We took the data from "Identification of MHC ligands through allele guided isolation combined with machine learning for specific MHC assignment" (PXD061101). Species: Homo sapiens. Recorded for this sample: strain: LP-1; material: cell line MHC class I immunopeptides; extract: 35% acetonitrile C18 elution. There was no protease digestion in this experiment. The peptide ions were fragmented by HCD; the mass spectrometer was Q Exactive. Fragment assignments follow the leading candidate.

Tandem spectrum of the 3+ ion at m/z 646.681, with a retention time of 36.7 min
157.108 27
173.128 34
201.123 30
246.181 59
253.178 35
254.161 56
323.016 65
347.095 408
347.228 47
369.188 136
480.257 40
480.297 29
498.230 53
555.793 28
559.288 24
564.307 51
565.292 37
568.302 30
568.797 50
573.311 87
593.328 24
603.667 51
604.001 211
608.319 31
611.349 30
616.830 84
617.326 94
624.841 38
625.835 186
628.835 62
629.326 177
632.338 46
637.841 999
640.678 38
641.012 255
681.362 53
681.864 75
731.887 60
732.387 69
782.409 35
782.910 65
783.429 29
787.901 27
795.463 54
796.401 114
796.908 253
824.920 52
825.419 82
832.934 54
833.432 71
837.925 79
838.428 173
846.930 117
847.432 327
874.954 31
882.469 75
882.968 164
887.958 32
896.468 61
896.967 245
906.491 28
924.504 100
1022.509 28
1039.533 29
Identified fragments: precursor-NH3(3+) at 641.012; b14(2+) at 846.930; b13(2+) at 796.401; b14-H2O(2+) at 837.925; b11(2+) iso1 at 681.864; b12(2+) iso1 at 732.387; b15(2+) at 896.468; b12(2+) at 731.887; y2 at 246.181; b11(2+) at 681.362; y15(3+) at 603.667; y3 at 347.228; precursor-H2O(3+) at 640.678; b15-NH3(2+) at 887.958; y13(2+) at 783.429; b13-NH3(2+) at 787.901; b9-NH3(2+) at 559.288
Proposed peptide: ESRTVIRYELNTETVK (prob. 90%)
Modifications: none
Elemental formula: C83H140N24O29
Matched intensity: 19%
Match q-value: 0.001
Organism: Homo sapiens